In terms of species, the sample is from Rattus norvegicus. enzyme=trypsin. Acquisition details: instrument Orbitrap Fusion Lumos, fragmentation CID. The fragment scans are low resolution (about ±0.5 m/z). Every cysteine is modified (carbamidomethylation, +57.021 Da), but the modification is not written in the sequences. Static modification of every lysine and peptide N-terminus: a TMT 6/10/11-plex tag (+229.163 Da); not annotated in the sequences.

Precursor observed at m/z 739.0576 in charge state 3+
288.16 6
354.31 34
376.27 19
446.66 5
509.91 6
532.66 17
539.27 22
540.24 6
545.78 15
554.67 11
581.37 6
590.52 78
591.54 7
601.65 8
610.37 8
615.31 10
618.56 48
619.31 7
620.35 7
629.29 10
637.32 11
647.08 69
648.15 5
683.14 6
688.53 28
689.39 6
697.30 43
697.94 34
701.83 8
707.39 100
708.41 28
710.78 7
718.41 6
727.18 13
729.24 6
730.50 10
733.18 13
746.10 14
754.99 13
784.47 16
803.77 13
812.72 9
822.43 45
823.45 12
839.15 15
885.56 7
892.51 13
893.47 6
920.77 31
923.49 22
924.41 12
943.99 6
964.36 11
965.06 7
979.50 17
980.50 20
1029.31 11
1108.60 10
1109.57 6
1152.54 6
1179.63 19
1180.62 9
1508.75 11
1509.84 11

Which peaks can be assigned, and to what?
y(1) (376.27), y(2) (539.27), y(3) (610.37), y(4) (707.39), y(4)++ (354.31), y(5) (822.43), y(6) (923.49), y(9)++ (618.56), b(4) (615.31), b(7) (892.51), b(8) (979.50), b(9) (1108.60), b(10) (1179.63), b(10)++ (590.52), b(11)++ (647.08), b(12)++ (697.30), b(13) (1508.75), b(13)++ (754.99), b(14)++ (803.77), b(15)++ (839.15), b(16)++ (920.77), b(10)-H2O++ (581.37), b(12)-H2O++ (688.53), b(13)-H2O++ (746.10), b(9)++ or y(8)++ (554.67), p-H2O+++ (733.18), y(2) M+1 (540.24), y(4) M+1 (708.41), y(5) M+1 (823.45), b(7) M+1 (893.47), y(6) M+1 (924.41), b(9) M+1 (1109.57), b(10) M+1 (1180.62), b(13) M+1 (1509.84)

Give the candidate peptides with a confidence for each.
NTGLGGYSEALTDPAYK, probability 99%

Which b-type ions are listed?
b4, b7, b8, b9, b10, b11, b12, b13, b14, b15 and b16.

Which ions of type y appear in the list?
y1, y2, y3, y4, y5, y6 and y9.

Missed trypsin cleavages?
Missed sites: 0.